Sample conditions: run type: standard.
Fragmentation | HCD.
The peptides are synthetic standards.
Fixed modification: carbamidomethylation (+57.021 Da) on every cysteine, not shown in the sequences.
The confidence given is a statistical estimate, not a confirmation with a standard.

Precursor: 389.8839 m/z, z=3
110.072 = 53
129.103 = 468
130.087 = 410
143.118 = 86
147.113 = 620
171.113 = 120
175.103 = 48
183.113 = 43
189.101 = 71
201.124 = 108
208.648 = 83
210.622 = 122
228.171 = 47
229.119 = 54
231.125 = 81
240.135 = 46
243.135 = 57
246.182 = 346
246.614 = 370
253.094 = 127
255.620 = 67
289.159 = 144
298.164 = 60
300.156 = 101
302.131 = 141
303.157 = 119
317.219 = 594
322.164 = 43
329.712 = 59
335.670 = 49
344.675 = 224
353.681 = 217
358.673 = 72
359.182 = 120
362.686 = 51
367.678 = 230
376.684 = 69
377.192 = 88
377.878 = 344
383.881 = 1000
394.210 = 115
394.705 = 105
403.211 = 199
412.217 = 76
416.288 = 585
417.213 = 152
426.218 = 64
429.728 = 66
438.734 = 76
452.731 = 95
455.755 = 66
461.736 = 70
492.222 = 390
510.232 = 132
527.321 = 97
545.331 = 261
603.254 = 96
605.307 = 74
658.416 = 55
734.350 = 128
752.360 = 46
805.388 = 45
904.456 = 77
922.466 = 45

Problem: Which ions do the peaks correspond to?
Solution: 147.113: y1 +K, 246.182: y2 +V, 317.219: y3 +A, 416.288: y4 +V, 208.648: y4++, 545.331: y5 +E, 658.416: y6 +L, 329.712: y6++, 455.755: y8++ +HD, 510.232: b4, 255.620: b4++, 752.360: b6 +LE, 376.684: b6++, 426.218: b7++ +V, 922.466: b8 +A, 461.736: b8++, 129.103: y1-H2O, 130.087: y1-NH3, 228.171: y2-H2O, 527.321: y5-H2O, 240.135: b2-H2O, 377.192: b3-H2O, 189.101: b3-H2O++, 492.222: b4-H2O, 246.614: b4-H2O++, 605.307: b5-H2O, 303.157: b5-H2O++, 734.350: b6-H2O, 367.678: b6-H2O++, 417.213: b7-H2O++, 904.456: b8-H2O, 452.731: b8-H2O++, 383.881: precursor-H2O+++, 143.118: int VA-CO, 171.113: int VA, 201.124: int DL-CO, 229.119: int DL, 243.135: int LE, 253.094: int HD, 300.156: int EVA, 110.072: Imm-H

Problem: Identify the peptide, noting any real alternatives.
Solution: EKHDLEVAVK - 0.99

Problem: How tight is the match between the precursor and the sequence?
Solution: Theoretical m/z 389.8838; mass error +0.3 ppm.